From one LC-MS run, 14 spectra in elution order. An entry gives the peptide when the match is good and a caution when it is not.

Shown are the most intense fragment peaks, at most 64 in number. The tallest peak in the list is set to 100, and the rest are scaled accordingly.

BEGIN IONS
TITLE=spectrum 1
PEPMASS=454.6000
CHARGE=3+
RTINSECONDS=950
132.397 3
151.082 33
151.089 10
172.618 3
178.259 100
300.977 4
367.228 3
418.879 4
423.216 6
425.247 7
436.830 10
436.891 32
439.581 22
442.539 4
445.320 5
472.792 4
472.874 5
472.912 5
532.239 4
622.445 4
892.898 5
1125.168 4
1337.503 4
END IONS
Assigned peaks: -
Proposed peptide: no peptide assigned

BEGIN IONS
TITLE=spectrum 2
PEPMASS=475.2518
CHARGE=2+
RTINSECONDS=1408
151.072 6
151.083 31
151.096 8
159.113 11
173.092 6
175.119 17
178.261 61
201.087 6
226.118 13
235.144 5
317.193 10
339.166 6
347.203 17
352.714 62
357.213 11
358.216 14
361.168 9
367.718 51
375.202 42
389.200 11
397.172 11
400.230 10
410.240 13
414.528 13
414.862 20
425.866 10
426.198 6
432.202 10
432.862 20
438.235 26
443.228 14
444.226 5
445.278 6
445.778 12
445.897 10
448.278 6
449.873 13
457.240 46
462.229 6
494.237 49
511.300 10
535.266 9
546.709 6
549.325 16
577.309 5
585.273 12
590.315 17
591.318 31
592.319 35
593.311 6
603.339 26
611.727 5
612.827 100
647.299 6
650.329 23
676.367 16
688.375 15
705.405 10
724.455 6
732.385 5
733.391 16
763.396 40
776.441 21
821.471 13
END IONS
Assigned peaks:
175.12  y1
347.20  y3
462.23  y4
676.37  y6
763.40  y7
159.11  a2
Proposed peptide: SVSTIDTAR
Conf.: probable
Alternative assignments: none close
Explained intensity: 9%
Bonds covered: 5 of 8
Protein: Centrosome-associated protein ALMS1 (ALMS1, Q8TCU4)
Order not shown by the fragments: S1-V2, T4-I5, T7-A8

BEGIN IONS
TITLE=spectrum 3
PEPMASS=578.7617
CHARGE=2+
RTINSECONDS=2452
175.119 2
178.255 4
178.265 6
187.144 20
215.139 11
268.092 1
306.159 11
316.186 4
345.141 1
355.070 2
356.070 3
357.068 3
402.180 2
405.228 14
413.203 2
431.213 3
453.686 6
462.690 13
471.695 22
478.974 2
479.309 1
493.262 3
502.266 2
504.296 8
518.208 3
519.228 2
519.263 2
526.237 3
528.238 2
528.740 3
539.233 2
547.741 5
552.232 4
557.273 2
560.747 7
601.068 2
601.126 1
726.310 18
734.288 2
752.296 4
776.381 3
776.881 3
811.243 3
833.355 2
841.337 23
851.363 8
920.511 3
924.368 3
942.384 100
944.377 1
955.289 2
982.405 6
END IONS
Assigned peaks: -
Proposed peptide: unidentified

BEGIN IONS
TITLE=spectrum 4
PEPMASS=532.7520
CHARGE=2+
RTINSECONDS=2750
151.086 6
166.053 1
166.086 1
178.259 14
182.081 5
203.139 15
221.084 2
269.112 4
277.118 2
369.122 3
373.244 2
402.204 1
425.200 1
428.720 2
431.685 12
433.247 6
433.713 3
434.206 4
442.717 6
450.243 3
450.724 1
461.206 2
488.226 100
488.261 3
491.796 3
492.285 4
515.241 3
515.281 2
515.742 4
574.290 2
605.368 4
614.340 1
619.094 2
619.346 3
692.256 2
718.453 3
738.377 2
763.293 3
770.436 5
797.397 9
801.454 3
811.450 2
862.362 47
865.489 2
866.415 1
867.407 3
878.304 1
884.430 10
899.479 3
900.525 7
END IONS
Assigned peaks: -
Proposed peptide: not identified

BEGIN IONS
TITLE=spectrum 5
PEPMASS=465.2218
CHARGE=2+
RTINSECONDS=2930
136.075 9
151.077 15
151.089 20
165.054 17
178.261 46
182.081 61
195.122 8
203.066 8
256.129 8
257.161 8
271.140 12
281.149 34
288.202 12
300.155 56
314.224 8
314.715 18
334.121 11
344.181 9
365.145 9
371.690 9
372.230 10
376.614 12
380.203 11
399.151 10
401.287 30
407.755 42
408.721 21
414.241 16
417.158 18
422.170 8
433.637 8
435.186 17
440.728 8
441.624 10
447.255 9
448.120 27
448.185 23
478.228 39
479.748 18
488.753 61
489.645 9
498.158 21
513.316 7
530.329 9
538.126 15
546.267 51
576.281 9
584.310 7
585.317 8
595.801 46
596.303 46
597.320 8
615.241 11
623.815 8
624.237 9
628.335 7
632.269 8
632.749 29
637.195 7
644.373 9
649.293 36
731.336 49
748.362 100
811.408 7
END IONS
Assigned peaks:
182.08  y1
281.15  y2
365.15  b3
478.23  b4
649.29  b6
748.36  b7
435.19  y4-NH3
632.27  b6-NH3
731.34  b7-NH3
271.14  int GNV
136.08  imm(Y)
Proposed peptide: YSNLGNVY
Conf.: favoured
Alternative assignments: none close

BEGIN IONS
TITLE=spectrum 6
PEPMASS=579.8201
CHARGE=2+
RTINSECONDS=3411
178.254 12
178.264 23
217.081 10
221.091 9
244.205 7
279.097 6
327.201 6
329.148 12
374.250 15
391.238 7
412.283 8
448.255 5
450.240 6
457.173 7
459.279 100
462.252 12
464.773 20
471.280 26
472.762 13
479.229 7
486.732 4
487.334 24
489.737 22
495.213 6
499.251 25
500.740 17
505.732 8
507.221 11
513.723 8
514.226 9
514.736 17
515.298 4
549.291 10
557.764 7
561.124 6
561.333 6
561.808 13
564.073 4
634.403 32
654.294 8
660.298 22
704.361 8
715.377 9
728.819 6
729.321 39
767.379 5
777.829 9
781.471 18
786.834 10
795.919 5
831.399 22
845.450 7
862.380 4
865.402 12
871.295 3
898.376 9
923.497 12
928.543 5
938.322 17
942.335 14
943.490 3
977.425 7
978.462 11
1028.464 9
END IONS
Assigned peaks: -
Proposed peptide: no reliable match

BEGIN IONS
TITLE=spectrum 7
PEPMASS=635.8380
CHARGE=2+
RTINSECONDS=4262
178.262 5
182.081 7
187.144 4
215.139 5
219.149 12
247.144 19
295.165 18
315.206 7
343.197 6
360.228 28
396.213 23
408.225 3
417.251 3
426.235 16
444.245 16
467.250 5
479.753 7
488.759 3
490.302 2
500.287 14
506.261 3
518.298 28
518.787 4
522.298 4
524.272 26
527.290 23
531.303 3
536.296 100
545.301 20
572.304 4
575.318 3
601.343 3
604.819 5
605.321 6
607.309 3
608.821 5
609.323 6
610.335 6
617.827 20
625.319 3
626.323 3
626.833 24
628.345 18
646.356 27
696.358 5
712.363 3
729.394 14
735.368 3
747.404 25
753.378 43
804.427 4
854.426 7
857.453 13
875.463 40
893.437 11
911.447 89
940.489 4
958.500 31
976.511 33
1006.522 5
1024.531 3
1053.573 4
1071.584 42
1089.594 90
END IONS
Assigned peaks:
182.08  y1
295.17  y2
396.21  y3
467.25  y4
524.27  y5
625.32  y6
696.36  y7
753.38  y8
854.43  y9
911.45  y10
1024.53  y11
247.14  b2
360.23  b3
417.25  b4
518.30  b5
575.32  b6
646.36  b7
747.40  b8
804.43  b9
875.46  b10
976.51  b11
1089.59  b12
506.26  y5-H2O
607.31  y6-H2O
735.37  y8-H2O
893.44  y10-H2O
1006.52  y11-H2O
500.29  b5-H2O
628.35  b7-H2O
729.39  b8-H2O
857.45  b10-H2O
958.50  b11-H2O
1071.58  b12-H2O
219.15  a2
490.30  a5
626.83  prec-H2O++
187.14  int TL-CO
215.14  int TL
343.20  int GATL
Proposed peptide: VFIGTGATGATLY
Conf.: secure
Alternative assignments: none close
Explained intensity: 73%
Bonds covered: 11 of 12
Protein: Cytochrome c oxidase subunit NDUFA4 (NDUFA4, O00483)
Order not shown by the fragments: V1-F2

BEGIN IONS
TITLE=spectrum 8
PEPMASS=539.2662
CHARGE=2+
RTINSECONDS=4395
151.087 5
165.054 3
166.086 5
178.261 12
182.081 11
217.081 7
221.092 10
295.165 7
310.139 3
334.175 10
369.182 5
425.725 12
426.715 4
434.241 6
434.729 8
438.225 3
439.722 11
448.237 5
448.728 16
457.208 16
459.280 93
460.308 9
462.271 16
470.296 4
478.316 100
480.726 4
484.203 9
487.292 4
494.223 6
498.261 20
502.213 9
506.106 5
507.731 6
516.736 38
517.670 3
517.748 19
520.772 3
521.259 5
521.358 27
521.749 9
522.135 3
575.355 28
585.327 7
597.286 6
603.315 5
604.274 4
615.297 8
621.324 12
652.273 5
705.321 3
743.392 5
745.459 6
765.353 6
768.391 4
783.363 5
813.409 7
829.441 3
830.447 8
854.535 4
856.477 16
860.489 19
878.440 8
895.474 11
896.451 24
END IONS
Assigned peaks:
182.08  y1
310.14  y2
457.21  y3
334.18  b3
621.32  b6
768.39  b7
896.45  b8
603.32  b6-H2O
878.44  b8-H2O
Proposed peptide: VFSLSSFQY
Conf.: favoured
Alternative assignments: none close

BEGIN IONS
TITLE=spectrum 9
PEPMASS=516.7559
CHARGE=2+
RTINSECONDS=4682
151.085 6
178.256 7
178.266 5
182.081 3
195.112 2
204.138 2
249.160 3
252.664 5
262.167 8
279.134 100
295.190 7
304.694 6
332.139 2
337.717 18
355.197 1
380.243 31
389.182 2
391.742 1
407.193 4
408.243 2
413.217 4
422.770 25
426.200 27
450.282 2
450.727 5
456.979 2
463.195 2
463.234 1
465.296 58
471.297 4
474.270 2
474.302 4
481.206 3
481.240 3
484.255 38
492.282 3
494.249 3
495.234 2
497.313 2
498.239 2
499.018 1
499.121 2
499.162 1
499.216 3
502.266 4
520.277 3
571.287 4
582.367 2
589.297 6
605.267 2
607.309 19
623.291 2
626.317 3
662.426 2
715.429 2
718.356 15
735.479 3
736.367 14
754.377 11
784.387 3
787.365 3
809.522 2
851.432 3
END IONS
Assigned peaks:
182.08  y1
279.13  y2
426.20  y3
520.28  b5
607.31  b6
754.38  b7
851.43  b8
502.27  b5-H2O
589.30  b6-H2O
736.37  b7-H2O
492.28  a5
Proposed peptide: PEPPVSFPY
Conf.: probable
Alternative assignments: none close
Explained intensity: 37%
Bonds covered: 4 of 8
Protein: Protein misato homolog 1 (MSTO1, Q9BUK6)
Order not shown by the fragments: P1-V5

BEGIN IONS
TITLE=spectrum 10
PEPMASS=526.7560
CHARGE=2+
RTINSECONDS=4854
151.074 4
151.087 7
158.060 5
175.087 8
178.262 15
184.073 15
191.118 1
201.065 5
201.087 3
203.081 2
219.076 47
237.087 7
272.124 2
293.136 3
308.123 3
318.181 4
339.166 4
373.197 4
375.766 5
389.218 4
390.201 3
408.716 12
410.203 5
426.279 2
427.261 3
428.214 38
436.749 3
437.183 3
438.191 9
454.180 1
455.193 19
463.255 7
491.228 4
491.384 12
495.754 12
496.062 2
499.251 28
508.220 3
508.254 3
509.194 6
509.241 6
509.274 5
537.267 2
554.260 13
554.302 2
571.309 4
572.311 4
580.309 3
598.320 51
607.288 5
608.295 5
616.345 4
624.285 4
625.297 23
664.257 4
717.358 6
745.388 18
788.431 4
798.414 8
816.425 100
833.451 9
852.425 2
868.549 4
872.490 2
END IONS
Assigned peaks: -
Proposed peptide: none found

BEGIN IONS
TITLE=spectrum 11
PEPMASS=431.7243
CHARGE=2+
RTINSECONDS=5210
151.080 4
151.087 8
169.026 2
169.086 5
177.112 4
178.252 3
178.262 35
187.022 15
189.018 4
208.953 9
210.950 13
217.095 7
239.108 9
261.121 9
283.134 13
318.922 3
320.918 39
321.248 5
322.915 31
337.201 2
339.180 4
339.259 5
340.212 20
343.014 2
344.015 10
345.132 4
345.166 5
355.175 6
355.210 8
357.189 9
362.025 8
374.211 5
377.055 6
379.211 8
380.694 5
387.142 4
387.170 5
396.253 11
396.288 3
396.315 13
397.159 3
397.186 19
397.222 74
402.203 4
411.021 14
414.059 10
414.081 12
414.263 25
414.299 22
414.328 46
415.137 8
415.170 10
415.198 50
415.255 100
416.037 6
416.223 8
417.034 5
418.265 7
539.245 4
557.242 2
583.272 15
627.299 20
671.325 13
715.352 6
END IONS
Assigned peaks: -
Proposed peptide: unknown

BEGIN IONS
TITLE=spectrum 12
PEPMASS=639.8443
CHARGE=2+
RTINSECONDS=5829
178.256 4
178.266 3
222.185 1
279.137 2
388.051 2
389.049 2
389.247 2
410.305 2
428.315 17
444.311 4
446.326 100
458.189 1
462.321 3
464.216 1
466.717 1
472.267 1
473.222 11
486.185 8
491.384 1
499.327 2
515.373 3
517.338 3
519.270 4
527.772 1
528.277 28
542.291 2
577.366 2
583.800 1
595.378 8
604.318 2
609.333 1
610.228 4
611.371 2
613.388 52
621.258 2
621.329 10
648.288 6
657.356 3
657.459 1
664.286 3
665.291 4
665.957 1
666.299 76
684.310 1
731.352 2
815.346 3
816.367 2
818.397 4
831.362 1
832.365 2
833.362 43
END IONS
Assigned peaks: -
Proposed peptide: unidentified

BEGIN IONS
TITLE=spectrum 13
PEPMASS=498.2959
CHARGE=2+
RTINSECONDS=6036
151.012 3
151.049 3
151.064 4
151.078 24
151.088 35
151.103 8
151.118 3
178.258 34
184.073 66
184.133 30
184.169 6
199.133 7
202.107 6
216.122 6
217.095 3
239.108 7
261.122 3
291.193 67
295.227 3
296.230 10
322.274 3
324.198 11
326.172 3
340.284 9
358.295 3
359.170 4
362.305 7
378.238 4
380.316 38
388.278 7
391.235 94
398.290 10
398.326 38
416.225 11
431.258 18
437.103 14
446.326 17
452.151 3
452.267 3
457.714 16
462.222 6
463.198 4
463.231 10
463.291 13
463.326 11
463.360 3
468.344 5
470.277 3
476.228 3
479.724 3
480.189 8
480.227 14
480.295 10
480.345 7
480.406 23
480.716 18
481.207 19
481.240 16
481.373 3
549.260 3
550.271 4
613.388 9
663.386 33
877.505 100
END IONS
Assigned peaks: -
Proposed peptide: unknown

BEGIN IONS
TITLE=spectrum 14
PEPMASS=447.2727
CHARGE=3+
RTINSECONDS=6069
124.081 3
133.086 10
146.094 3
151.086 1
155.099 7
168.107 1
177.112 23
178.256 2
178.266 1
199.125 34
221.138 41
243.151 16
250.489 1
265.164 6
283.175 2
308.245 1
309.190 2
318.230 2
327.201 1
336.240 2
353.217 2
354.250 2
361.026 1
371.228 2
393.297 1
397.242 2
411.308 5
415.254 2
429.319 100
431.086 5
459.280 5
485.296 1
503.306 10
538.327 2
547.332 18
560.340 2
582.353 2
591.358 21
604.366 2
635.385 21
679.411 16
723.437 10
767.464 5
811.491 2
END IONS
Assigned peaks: -
Proposed peptide: no peptide assigned

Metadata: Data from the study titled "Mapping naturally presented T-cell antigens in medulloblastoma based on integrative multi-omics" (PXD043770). Origin (species): Homo sapiens. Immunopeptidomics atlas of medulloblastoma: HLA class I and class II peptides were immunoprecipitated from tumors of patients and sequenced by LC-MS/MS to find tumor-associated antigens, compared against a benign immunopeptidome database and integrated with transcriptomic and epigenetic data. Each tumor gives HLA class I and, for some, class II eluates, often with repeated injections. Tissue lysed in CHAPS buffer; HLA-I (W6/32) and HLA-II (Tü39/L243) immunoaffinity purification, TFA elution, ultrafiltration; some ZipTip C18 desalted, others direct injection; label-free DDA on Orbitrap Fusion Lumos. Experimental condition: material: brain tumor tissue; clinical group: medulloblastoma; extract: HLA class I immunoprecipitation (W6/32). Data were acquired on peptides that had not been treated with a protease. MS/MS on Orbitrap Fusion Lumos, fragmentation by CID.